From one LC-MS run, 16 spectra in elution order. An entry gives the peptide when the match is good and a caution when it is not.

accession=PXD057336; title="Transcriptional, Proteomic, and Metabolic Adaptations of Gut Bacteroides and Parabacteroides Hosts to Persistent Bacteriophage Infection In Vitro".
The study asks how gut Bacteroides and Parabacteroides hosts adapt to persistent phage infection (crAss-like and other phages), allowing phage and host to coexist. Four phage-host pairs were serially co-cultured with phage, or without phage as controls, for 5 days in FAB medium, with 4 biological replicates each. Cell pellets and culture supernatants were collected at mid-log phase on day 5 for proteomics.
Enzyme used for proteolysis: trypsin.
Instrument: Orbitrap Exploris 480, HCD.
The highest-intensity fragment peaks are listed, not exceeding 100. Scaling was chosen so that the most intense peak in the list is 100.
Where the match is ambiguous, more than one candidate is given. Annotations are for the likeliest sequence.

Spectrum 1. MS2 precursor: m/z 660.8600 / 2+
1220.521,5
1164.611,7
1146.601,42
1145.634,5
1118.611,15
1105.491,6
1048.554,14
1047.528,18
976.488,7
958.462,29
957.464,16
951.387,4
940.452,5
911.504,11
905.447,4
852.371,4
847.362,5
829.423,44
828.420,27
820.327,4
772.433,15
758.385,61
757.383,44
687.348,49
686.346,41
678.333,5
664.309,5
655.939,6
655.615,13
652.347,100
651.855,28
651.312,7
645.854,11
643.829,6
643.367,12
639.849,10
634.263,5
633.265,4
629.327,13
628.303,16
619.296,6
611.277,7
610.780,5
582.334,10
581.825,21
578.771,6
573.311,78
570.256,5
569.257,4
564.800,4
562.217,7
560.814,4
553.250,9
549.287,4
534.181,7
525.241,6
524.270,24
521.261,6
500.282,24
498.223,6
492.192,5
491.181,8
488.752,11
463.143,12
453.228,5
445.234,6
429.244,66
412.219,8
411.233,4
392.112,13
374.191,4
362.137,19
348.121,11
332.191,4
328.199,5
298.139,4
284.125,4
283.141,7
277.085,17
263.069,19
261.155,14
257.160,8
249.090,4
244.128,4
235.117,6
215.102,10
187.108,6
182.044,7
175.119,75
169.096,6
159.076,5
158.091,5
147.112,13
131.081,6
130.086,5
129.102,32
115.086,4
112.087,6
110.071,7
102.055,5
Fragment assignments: none made
Call: not identified
Several fragments fit a peptide of similar m/z: VDM(ox)EAAGEAPANK (2+, m/z 659.80): y1 147.112, b2 215.102, y2 261.155, y3 332.191, b3 362.137, y4 429.244, b4 491.181, y5 500.282, b5 562.217, y6 629.327, y7 686.346, y8 757.383, y9 828.420, y10 957.464

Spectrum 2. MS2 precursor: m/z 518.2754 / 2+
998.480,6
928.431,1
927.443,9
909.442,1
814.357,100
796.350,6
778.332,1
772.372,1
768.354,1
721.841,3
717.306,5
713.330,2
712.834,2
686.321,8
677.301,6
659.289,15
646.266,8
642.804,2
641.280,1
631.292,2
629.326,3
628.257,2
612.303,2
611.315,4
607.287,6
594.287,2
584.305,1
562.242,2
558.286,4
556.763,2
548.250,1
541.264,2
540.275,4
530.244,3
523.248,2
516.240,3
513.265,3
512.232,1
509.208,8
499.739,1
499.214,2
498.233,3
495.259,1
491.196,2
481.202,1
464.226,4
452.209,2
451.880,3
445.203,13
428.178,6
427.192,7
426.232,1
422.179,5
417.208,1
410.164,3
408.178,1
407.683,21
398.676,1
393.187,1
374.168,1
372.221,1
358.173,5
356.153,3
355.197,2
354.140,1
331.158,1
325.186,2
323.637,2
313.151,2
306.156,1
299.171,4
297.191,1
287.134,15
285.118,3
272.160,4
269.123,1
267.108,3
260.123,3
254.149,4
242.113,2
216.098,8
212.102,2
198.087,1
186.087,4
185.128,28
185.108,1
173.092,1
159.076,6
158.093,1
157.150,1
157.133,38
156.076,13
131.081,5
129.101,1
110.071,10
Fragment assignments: none made
Call: no peptide assigned
Several fragments fit a peptide of similar m/z: LASATNAIPAHSHEH (3+, m/z 519.26): y1 156.076, b2 185.128, b3 272.160, y2 285.118, y3 422.179, y4 509.208, b6 558.286, b7 629.326, y5 646.266, y6 717.306, y7 814.357, y8 927.443, y9 998.480

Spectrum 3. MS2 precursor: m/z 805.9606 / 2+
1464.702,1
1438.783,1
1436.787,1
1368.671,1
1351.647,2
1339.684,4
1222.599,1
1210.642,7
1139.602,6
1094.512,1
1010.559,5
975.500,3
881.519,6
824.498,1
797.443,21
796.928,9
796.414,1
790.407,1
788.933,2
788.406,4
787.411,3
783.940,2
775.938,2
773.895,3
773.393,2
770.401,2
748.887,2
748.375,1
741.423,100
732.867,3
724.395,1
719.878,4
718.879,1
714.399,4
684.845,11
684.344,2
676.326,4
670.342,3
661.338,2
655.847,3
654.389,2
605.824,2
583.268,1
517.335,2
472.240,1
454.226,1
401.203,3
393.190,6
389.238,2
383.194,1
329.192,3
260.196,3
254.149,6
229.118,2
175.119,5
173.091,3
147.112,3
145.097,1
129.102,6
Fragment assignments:
175.119,y1 +R
790.407,y7
975.500,y9 +GQ
1436.787,b14
773.393,y7-17
129.102,a2
797.443,prec-17^2
Call: VGLPLRGQSTKNNAR (40%)

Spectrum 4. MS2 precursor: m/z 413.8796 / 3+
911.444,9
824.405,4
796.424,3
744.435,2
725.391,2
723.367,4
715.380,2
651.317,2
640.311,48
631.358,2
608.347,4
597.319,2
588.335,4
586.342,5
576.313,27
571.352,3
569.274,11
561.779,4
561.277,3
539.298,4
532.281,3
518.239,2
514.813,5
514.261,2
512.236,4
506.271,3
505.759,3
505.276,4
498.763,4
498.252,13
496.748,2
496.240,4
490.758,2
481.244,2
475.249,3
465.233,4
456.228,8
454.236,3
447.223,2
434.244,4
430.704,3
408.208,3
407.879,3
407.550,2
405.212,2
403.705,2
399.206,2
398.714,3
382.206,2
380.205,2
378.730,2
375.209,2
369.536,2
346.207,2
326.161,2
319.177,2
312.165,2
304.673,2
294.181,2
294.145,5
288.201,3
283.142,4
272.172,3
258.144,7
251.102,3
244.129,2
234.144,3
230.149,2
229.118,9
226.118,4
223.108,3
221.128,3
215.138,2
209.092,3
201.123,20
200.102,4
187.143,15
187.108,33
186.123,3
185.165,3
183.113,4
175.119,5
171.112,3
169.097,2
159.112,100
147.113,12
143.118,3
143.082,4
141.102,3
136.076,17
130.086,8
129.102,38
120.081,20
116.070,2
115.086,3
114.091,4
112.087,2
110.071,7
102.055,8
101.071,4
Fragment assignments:
147.113,y1 +K
294.181,y2 +F
608.347,y5 +GKE
304.673,y5^2
723.367,y6 +D
824.405,y7 +T
911.444,y8 +S
456.228,y8^2
505.759,y9^2 +V
229.118,b2 +VE
129.102,y1-18
130.086,y1-17
405.212,y3-18
403.705,y7-18^2
447.223,y8-18^2
496.748,y9-18^2
561.277,y10-18^2
498.252,b5-18
201.123,a2
102.055,Imm-E
120.081,Imm-F
561.779,y10-18^2 M+1
Call: VEVSTDGKEFK via the M+1 peak (90%)
Apparently also in the isolation window: DKAQAHIEAGAK (3+, m/z 413.55): b2 244.129, y4 346.207, y5 475.249, b5 514.261, y6 588.335, b6 651.317, y7 725.391

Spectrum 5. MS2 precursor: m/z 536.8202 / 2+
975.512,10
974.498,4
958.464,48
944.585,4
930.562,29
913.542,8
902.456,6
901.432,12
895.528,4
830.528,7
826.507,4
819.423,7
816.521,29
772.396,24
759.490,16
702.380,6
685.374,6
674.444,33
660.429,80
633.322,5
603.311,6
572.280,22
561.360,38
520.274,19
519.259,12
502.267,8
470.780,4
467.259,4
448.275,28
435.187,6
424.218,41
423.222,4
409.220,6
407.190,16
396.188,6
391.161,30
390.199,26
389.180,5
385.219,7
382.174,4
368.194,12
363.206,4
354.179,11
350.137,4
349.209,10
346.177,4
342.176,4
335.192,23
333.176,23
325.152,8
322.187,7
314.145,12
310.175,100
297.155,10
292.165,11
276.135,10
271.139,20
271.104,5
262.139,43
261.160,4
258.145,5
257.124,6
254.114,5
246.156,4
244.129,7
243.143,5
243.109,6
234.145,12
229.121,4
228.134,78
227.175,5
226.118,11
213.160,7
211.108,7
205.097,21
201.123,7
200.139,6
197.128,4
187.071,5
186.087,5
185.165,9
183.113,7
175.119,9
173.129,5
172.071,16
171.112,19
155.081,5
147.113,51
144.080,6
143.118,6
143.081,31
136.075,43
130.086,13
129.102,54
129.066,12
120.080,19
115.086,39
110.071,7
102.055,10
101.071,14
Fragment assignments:
147.113,y1 +K
234.145,y2 +S
335.192,y3 +T
448.275,y4 +L
561.360,y5 +I
660.429,y6 +V
759.490,y7 +V
816.521,y8 +G
930.562,y9 +N
143.081,b2 +AA
257.124,b3 +N
314.145,b4 +G
129.102,y1-18
130.086,y1-17
913.542,y9-17
396.188,b5-17
115.086,a2
243.109,internal-ANG
271.139,internal-NGV
342.176,internal-ANGV
Call: AANGVVILTSK (99%)

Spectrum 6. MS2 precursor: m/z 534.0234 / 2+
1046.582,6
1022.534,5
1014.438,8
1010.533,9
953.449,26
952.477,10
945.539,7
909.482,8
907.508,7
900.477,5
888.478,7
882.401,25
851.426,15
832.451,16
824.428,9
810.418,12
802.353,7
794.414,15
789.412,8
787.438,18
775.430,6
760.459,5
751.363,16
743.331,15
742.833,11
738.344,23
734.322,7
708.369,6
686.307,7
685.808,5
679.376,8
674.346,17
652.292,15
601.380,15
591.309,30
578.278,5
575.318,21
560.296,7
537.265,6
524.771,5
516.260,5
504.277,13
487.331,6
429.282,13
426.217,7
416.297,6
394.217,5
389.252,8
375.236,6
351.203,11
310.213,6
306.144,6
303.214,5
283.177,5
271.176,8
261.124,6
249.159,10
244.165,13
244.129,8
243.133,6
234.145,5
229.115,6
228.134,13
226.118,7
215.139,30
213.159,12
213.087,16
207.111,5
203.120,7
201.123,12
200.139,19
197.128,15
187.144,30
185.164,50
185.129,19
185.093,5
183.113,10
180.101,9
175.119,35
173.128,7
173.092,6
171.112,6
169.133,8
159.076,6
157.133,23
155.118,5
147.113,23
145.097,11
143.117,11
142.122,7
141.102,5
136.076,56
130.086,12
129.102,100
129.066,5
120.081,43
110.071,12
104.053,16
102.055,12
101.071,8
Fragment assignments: none made
Call: not identified
Several fragments fit a peptide of similar m/z: AKLDKTLGSIADLTR (3+, m/z 534.64): y1 175.119, b2 200.139, y3 389.252, y4 504.277, y5 575.318, y7 775.430, y8 832.451, y9 945.539, y10 1046.582

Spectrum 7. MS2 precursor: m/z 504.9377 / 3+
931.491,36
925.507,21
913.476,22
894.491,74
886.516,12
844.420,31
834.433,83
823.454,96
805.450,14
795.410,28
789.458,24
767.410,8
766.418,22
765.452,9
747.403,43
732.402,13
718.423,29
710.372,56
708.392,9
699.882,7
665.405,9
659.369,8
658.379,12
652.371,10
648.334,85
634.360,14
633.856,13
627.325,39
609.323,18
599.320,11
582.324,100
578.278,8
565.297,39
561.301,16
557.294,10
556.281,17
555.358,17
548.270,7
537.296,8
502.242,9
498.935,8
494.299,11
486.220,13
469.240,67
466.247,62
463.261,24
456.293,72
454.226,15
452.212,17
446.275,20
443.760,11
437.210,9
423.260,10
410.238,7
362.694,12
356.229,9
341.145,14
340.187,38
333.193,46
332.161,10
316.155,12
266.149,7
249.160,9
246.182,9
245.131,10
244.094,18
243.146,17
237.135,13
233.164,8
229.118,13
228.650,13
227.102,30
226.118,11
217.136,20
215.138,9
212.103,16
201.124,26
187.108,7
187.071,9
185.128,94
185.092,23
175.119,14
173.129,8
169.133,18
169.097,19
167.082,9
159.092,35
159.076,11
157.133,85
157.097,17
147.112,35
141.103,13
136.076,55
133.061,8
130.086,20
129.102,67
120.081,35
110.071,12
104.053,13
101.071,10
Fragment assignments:
147.112,y1 +K
333.193,y2 +W
446.275,y3 +I
561.301,y4 +D
648.334,y5 +S
747.403,y6 +V
834.433,y7 +S
931.491,y8 +P
466.247,y8^2
243.146,b2 +KN
469.240,b4 +PE
582.324,b5 +L
129.102,y1-18
130.086,y1-17
316.155,y5-17^2
913.476,y8-18
627.325,y11-17^2
226.118,b2-17
452.212,b4-17
565.297,b5-17
498.935,prec-18^3
340.187,internal-PEL
341.145,internal-NPE
454.226,internal-NPEL
486.220,internal-PSVSD
159.092,Imm-W
Call: KNPELPSVSDIWK (99%)
Apparently also in the isolation window: HVTFAAPAYVPALR (3+, m/z 504.94): y1 175.119, b2 237.135, y4 456.293, y5 555.358, y6 718.423, y7 789.458, b8 795.410, y8 886.516

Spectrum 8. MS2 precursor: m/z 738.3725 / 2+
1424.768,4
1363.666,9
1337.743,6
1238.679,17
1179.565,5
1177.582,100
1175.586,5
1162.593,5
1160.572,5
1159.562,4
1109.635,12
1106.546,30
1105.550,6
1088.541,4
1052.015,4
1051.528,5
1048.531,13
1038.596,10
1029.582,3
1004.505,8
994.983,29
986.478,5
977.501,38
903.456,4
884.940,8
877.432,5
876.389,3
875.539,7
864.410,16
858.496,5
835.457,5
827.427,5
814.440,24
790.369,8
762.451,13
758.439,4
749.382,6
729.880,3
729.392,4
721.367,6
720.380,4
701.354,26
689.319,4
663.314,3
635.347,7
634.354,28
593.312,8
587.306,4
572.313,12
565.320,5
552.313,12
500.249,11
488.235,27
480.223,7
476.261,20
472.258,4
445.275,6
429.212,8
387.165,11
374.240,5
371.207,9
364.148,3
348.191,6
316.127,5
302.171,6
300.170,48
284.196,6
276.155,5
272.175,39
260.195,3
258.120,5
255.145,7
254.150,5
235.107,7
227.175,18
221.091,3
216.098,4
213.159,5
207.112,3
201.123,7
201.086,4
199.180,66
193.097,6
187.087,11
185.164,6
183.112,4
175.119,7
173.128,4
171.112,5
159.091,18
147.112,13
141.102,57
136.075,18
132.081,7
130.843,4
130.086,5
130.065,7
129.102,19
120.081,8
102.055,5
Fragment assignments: none made
Call: unassigned
Several fragments fit a peptide of similar m/z: IIGYDDNSVEAYIKPQYVK (3+, m/z 739.04): y1 147.112, b2 227.175, b3 284.196, y5 634.354, y6 762.451, y7 875.539, y8 1038.596, y9 1109.635, y10 1238.679, y11 1337.743

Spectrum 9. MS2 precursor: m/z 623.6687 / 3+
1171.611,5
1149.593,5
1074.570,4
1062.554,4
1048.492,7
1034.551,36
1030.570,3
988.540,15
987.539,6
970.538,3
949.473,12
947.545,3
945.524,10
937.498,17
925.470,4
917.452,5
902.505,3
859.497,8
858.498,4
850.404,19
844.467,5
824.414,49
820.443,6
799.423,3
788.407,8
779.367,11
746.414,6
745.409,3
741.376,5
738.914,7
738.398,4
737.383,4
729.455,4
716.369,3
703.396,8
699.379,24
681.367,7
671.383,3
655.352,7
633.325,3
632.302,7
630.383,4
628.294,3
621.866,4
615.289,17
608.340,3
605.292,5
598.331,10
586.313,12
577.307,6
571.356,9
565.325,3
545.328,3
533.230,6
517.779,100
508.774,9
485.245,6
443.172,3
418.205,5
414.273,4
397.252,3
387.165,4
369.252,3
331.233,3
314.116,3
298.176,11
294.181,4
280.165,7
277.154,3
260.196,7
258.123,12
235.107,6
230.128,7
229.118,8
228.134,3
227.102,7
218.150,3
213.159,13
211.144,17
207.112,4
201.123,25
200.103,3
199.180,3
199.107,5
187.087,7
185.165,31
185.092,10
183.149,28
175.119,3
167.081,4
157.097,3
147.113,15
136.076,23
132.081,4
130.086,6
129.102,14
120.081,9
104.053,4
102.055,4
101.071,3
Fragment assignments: none made
Call: no peptide assigned

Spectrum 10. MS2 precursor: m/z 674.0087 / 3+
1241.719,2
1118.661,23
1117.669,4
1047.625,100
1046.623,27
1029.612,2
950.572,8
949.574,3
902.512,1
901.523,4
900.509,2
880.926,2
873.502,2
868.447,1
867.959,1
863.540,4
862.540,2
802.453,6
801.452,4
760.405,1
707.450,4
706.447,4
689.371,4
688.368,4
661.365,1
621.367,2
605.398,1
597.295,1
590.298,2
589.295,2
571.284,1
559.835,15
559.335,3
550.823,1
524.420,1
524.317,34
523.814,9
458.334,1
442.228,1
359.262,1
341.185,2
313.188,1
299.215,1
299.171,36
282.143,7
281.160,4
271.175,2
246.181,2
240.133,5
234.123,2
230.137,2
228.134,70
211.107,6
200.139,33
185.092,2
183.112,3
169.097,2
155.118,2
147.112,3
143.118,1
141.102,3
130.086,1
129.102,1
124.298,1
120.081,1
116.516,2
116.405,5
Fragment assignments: none made
Call: none found
Several fragments fit a peptide of similar m/z: NLAPSGVTFVIVK (2+, m/z 672.90): y1 147.112, b2 228.134, y2 246.181, b3 299.171, y4 458.334, y5 605.398, y6 706.447, y8 862.540, y9 949.574, y10 1046.623, y11 1117.669

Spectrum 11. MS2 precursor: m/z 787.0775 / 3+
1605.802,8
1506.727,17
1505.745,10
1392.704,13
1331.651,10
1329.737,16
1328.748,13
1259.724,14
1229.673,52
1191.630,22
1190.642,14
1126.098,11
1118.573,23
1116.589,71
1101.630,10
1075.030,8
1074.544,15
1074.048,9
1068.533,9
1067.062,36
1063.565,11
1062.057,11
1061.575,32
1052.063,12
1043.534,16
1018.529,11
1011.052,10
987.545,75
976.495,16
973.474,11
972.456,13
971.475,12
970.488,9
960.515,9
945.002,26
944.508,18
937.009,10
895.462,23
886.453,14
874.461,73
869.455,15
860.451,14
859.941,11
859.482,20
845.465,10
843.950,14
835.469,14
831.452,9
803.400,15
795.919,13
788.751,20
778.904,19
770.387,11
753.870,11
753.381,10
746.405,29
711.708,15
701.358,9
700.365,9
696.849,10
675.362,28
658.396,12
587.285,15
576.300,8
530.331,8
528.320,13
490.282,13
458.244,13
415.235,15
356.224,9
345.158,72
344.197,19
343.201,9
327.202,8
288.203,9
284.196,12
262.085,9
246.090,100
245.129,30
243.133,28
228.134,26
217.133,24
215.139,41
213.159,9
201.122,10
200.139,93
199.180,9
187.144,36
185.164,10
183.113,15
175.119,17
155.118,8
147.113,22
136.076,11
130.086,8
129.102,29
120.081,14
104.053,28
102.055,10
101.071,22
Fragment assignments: none made
Call: none found
Several fragments fit a peptide of similar m/z: MNVLELSEQEIIR (2+, m/z 787.42): y1 175.119, b2 246.090, y2 288.203, b3 345.158, b4 458.244, y4 530.331, b5 587.285, b6 700.365, y7 874.461, y8 987.545, y9 1116.589, y10 1229.673, y11 1328.748

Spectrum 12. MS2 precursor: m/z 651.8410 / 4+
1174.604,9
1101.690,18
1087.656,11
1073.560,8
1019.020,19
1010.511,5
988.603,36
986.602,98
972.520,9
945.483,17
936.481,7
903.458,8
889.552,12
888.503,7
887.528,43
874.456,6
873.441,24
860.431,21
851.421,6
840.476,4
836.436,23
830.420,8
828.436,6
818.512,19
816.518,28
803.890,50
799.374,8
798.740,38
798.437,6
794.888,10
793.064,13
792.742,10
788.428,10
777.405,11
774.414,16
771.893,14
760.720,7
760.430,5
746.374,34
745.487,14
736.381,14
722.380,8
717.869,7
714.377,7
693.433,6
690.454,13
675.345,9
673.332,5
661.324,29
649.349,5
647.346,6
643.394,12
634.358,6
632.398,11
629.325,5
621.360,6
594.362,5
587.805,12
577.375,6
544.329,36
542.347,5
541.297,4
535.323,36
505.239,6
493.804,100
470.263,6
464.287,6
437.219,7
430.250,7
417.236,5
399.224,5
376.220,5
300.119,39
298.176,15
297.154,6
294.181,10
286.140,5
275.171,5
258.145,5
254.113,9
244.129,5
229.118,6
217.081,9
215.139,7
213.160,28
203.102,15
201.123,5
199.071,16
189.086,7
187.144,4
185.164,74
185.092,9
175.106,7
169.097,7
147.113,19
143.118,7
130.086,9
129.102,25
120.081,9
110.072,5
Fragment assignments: none made
Call: no confident match
Several fragments fit a peptide of similar m/z: VLNDKFGILDGLM(ox)TTVHSTTATQK (4+, m/z 652.34): y1 147.113, b2 213.160, y2 275.171, y3 376.220, y6 649.349, y7 736.381, b7 774.414, y8 873.441, y10 1073.560, y11 1174.604

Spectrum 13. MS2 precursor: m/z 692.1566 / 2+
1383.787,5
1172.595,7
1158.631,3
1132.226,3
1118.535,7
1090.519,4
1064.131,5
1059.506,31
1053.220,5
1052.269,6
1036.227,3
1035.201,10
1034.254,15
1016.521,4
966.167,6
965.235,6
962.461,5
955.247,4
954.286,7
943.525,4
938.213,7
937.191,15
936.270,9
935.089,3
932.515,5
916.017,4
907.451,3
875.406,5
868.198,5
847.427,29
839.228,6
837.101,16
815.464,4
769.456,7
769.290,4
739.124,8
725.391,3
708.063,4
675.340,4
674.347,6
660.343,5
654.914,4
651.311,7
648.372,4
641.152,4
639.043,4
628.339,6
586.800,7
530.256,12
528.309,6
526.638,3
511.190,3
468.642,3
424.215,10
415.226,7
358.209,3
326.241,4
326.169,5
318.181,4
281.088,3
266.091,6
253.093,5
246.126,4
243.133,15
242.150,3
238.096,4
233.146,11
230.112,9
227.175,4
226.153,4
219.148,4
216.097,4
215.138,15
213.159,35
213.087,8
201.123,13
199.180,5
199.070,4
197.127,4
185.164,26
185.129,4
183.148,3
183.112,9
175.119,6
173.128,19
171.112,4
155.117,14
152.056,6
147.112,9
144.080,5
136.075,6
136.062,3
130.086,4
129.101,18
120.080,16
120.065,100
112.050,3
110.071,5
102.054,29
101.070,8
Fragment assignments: none made
Call: no reliable match
Several fragments fit a peptide of similar m/z: VILPDPVFNDQK (2+, m/z 692.87): y1 147.112, b2 213.159, b3 326.241, y5 651.311, y7 847.427, y8 962.461, y9 1059.506, y10 1172.595

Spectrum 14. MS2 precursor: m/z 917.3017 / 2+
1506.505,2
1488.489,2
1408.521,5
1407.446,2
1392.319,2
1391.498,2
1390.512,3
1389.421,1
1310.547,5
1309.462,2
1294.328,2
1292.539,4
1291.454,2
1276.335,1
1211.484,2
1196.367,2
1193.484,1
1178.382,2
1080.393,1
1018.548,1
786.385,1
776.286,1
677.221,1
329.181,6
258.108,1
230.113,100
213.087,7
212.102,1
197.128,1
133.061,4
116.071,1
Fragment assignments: none made
Call: unknown

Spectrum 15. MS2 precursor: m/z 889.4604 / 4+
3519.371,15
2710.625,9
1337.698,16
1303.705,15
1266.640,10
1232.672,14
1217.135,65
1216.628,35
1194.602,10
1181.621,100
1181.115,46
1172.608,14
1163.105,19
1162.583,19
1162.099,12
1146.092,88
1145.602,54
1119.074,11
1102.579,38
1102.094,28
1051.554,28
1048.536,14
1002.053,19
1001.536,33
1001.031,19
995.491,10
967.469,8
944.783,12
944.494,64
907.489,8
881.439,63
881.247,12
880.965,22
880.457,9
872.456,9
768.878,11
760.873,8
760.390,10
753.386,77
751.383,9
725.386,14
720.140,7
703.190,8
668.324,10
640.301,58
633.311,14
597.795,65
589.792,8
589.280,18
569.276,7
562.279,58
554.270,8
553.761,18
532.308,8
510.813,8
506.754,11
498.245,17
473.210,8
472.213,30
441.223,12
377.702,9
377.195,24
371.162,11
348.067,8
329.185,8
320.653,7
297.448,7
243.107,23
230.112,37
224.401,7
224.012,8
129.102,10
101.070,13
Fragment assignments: none made
Call: none found

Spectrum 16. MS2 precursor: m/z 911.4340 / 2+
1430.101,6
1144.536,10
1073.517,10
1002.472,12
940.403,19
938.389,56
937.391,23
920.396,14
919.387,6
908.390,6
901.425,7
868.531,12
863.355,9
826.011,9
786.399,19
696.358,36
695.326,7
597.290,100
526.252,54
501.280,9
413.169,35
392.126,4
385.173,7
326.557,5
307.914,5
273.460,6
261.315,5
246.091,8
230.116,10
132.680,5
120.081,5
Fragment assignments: none made
Call: unknown
Several fragments fit a peptide of similar m/z: NMVTGAAQM(ox)DGAIIVVAATDGPMPQTR (3+, m/z 911.11): b2 246.091, y4 501.280, y8 901.425, b9 920.396, y9 1002.472, y11 1144.536